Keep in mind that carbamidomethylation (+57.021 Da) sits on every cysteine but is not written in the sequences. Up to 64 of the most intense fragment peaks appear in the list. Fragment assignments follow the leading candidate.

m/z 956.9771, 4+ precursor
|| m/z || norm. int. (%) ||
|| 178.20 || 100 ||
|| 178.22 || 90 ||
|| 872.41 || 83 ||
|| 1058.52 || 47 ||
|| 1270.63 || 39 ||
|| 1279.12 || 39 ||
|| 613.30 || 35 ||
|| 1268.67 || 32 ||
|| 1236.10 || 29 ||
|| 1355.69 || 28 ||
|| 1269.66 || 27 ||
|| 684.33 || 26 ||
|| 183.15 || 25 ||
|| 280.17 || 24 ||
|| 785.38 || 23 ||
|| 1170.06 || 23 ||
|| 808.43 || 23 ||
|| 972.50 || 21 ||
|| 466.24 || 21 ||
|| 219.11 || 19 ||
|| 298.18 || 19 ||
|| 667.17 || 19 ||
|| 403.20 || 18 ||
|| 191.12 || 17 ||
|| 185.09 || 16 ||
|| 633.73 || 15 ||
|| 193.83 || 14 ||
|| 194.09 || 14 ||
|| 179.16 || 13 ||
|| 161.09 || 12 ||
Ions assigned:
| m/z | ion |
|---|---|
| 466.24 | y_4 |
| 613.30 | y_5 +F |
| 684.33 | y_6 +A |
| 785.38 | y_7 +T |
| 872.41 | y_8 +S |
| 1058.52 | y_10 +SV |
| 1268.67 | y_12 +PL |
| 1355.69 | y_13 +S |
| 808.43 | y_15(2+) +FL |
| 219.11 | b_2 +FA |
| 1279.12 | b_22(2+) |
| 403.20 | b_4-H2O |
| 1170.06 | b_20-H2O(2+) |
| 1270.63 | b_22-NH3(2+) |
| 191.12 | a_2 |
| 185.09 | internal SP |
| 280.17 | internal LSP-H2O |
| 298.18 | internal LSP |
First choice: FATTFYQHLADSKNDKDNIFLSPLSVSTAFAM[Oxidation]TK
Estimated confidence: 90%
Alternatives: none
Modified residues: oxidation on M32 | Chemical formula: C173H262N42O54S | Monoisotopic mass: 3823.8767 Da | Matched intensity: 58% | Bond coverage: 10 of 33 | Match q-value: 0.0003 | Precursor neutral mass: 3823.879 Da | Order not shown by the fragments: F1-A2, T3-I19, F20-L21, P23-L24, S25-V26, A31-K34

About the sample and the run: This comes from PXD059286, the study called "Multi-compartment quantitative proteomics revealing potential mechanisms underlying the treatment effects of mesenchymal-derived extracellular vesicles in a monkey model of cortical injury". Derived from Macaca mulatta. Aged female rhesus monkeys received a cortical injury to the hand area of primary motor cortex and were given intravenous vehicle (PBS) or mesenchymal stromal cell-derived extracellular vesicles; brain tissue, CSF and plasma proteomes were profiled over time. These runs are depleted plasma collected 14 days after injury, before the second infusion, from six monkeys. Digestion: trypsin. Instrument: Orbitrap Fusion Lumos; fragmentation: HCD.